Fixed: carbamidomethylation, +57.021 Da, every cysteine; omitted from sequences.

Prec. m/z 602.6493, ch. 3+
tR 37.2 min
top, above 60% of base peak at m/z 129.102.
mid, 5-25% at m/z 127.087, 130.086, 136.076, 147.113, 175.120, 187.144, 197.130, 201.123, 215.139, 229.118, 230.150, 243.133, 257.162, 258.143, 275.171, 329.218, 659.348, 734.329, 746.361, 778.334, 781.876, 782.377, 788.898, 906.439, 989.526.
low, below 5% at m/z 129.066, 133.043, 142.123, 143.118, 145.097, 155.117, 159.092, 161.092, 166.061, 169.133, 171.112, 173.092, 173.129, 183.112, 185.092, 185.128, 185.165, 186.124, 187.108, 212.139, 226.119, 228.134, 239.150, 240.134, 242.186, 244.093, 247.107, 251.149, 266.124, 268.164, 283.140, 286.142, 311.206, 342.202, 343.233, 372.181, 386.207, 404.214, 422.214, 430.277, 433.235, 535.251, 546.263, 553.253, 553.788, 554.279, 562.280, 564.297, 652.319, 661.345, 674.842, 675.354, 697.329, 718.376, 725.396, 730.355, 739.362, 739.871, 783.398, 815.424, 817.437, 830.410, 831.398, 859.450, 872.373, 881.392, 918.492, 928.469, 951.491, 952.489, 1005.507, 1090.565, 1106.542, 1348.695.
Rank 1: TKVELETVKNEMEQK [99%]
Molecular formula: C76H132N20O28S
Mass error: +1.1 ppm
Explained intensity: 44%
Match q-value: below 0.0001
Source protein: Glucosidase 2 subunit beta (DPMN_056755, A0A9D4CV50)
Protein's organism: Dreissena polymorpha
Precursor neutral mass: 1804.926 Da
Order not shown by the fragments: T1-K2, L5-E6, N10-E11
What each peak is:
147.113 y1
275.171 y2
404.214 y3
535.251 y4
778.334 y6
906.439 y7
1005.507 y8
1106.542 y9
553.788 y9^2+
1348.695 y11
674.842 y11^2+
739.362 y12^2+
788.898 y13^2+
230.150 b2
329.218 b3
830.410 b14^2+
129.102 y1-H2O
130.086 y1-NH3
257.162 y2-H2O
258.143 y2-NH3
386.207 y3-H2O
730.355 y12-H2O^2+
212.139 b2-H2O
311.206 b3-H2O
342.202 internal VEL

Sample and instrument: Species: Dreissena polymorpha. Proteolysis was carried out with trypsin. These spectra were measured on Q Exactive.